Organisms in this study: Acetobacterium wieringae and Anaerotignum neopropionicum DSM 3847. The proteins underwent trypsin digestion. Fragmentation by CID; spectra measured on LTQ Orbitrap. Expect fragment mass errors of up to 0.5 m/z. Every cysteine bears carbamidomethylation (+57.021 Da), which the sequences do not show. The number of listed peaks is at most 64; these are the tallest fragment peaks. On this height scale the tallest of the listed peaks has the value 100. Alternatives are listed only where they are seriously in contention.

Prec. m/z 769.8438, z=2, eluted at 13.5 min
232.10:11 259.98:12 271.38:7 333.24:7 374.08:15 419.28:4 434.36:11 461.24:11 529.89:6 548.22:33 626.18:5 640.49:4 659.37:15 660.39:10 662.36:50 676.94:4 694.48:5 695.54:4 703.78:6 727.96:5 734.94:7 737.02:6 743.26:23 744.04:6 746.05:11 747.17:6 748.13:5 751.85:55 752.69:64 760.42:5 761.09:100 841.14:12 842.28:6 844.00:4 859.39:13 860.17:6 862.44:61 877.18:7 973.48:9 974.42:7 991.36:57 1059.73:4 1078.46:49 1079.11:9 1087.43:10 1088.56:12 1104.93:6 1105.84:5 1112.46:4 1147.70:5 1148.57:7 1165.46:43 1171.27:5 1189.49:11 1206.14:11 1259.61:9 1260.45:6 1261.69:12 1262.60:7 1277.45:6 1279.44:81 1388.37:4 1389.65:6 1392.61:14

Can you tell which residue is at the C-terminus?
Lysine [K].

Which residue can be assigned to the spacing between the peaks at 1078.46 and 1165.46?
The gap equals 87.00 and corresponds to serine (S), which has a residue mass of 87.03.

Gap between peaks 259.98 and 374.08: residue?
They sit 114.10 apart, and that matches asparagine (N) (residue mass 114.04).

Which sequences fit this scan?
CVNSSESLNNTADK
Confidence in the match: 99%
Competing matches: -

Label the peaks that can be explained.
232.10 = a2, 259.98 = b2, 333.24 = y3, 374.08 = b3, 434.36 = y4, 461.24 = b4, 548.22 = y5 or b5, 640.49 = y12^2, 659.37 = b6-H2O, 662.36 = y6, 746.05 = b7-H2O, 761.09 = precursor-H2O^2, 859.39 = b8-H2O, 862.44 = y8, 877.18 = b8, 973.48 = b9-H2O or y9-H2O, 991.36 = y9 or b9, 1078.46 = y10, 1087.43 = b10-H2O, 1088.56 = b10-NH3, 1148.57 = y11-NH3, 1165.46 = y11, 1189.49 = b11-NH3, 1259.61 = b12-H2O, 1277.45 = b12, 1279.44 = y12, 1392.61 = b13

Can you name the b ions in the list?
b2, b3, b4, b8, b12 and b13.

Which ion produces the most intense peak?
The ion precursor-H2O^2 gives the peak at m/z 761.09; it corresponds to the whole peptide after loss of water.

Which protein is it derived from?
RimK family alpha-L-glutamate ligase (FXB42_08175, A0A5D0WPY9, Acetobacterium wieringae), residues 90 to 103 (other genes whose proteins hold it: 2).